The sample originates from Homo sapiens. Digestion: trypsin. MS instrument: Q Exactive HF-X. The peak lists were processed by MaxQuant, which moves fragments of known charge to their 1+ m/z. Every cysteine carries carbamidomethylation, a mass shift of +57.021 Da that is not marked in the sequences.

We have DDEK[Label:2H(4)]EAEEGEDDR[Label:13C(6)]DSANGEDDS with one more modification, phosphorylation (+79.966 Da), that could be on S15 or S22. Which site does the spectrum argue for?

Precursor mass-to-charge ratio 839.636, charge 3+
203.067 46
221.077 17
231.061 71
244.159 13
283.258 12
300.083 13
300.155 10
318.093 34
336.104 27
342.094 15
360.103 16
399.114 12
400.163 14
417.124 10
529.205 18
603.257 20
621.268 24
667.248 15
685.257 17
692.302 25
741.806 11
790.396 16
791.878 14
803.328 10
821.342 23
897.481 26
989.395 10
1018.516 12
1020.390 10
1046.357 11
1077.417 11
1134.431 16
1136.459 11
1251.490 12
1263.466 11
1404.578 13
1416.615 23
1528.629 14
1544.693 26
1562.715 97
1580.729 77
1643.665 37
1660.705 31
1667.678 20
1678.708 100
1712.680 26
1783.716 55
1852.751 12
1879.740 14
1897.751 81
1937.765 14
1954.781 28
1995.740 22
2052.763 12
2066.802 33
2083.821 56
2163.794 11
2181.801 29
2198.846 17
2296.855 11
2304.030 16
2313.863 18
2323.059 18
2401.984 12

Assigned site S15: DDEK[Label:2H(4)]EAEEGEDDR[Label:13C(6)]DS[Phospho]ANGEDDS. Agreement with y3 at 336.104, b17 at 1995.740 and b19 at 2181.801 is found for S15 but not for S22.

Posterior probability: 99%
Explained peaks:
- a2, 203.067
- y2, 221.077
- b2, 231.061
- y3-H2O, 318.093
- y3, 336.104
- b3-H2O, 342.094
- b3, 360.103
- int. GEDD, 417.124
- b5-H2O, 603.257
- b5, 621.268
- b6, 692.302
- b7-H2O, 803.328
- b7, 821.342
- b9-H2O, 989.395
- b10, 1136.459
- b11, 1251.490
- b13, 1528.629
- b14, 1643.665
- b15-H3PO4, 1712.680
- b16-H3PO4, 1783.716
- b17-H3PO4, 1897.751
- b18-H3PO4, 1954.781
- b17, 1995.740
- b18, 2052.763
- b19-H3PO4, 2083.821
- b19-H2O, 2163.794
- b19, 2181.801
- b20-H3PO4, 2198.846
- b20, 2296.855
- b21-H3PO4, 2313.863